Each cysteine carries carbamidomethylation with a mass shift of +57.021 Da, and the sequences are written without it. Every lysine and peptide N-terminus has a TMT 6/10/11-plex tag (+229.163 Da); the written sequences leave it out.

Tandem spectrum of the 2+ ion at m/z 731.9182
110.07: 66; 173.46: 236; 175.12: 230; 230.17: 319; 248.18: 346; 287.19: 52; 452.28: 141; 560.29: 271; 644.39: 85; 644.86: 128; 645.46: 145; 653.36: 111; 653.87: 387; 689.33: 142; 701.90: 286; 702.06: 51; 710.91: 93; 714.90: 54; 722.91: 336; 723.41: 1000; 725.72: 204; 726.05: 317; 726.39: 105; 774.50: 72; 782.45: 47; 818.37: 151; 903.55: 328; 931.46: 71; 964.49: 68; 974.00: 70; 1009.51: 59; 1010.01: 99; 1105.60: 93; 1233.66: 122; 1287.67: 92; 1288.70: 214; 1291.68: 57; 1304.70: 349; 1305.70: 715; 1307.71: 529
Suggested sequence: GASDEEIKR
Reliability: high, 99%
Formula: C56[13C]8H109N15[15N]2O21; Error: +1.7 ppm; Backbone bonds with an ion: 7 of 8; Protein: DnaJ homolog subfamily B member 1 (DNAJB1, P25685)
Assignments: 175.12 y1+, 230.17 cleaved tag, 287.19 b1+, 452.28 y5++, 560.29 b4+, 644.86 b8++, 645.46 y3+, 689.33 b5+, 722.91 precursor-H2O++, 723.41 precursor-NH3++, 774.50 y4+, 818.37 b6+, 903.55 y5+, 931.46 b7+, 1105.60 y7+

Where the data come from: Sample organism: Homo sapiens. Sample details: material: sperm from semen; clinical group: normal. The peptides result from digestion with trypsin. Spectra from Orbitrap Fusion, fragmentation method HCD.